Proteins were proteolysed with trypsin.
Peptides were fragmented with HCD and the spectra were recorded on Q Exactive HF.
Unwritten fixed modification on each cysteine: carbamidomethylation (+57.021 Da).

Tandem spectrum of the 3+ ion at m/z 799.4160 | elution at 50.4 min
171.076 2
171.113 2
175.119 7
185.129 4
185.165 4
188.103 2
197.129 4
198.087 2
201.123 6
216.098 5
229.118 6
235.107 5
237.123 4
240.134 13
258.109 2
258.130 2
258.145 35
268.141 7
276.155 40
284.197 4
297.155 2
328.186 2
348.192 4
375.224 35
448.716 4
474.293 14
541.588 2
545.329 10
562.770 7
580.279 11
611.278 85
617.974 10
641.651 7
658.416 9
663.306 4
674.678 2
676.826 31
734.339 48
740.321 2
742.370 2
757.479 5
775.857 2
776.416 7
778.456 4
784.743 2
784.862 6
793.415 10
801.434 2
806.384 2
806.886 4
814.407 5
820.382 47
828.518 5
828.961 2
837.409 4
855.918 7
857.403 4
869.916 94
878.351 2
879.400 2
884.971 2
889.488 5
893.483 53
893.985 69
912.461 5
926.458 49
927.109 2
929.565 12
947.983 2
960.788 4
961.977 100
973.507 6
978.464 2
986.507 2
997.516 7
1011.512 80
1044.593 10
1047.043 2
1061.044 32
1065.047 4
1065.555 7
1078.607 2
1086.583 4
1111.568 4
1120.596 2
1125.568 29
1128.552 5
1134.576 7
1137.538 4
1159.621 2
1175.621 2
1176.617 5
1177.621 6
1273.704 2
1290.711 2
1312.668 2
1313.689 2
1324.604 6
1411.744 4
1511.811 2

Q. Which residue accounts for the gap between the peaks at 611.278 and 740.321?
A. Gap of 129.043 observed, consistent with residue mass 129.043 for glutamate (E).

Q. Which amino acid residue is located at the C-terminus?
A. It is lysine (K).

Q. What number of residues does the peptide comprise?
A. Number of residues: 21.

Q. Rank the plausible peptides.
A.
1. (-17.03)-QREVDERVELDDTAVLAVVEK (confidence 99%)

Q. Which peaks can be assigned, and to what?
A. 276.155: y_2, 375.224: y_3, 474.293: y_4, 545.329: y_5, 658.416: y_6, 757.479: y_7, 828.518: y_8, 929.565: y_9, 1044.593: y_10, 1159.621: y_11, 828.961: y_15^2+, 893.483: y_16^2+, 1065.047: y_19^2+, 268.141: b_2, 611.278: b_5, 740.321: b_6, 448.716: b_7^2+, 562.770: b_9^2+, 676.826: b_11^2+, 734.339: b_12^2+, 784.862: b_13^2+, 820.382: b_14^2+, 869.916: b_15^2+, 926.458: b_16^2+, 961.977: b_17^2+, 1011.512: b_18^2+, 1061.044: b_19^2+, 1125.568: b_20^2+, 258.145: y_2-18, 884.971: y_16-17^2+, 879.400: b_7-17, 978.464: b_8-17, 775.857: b_13-18^2+, 793.415: p-18^3+, 171.113: internal AV, 185.129: internal LA, 201.123: internal EV-28, 229.118: internal EV, 284.197: internal AVL, 328.186: internal VVE, 893.985: y_16^2+ 13C, 1065.555: y_19^2+ 13C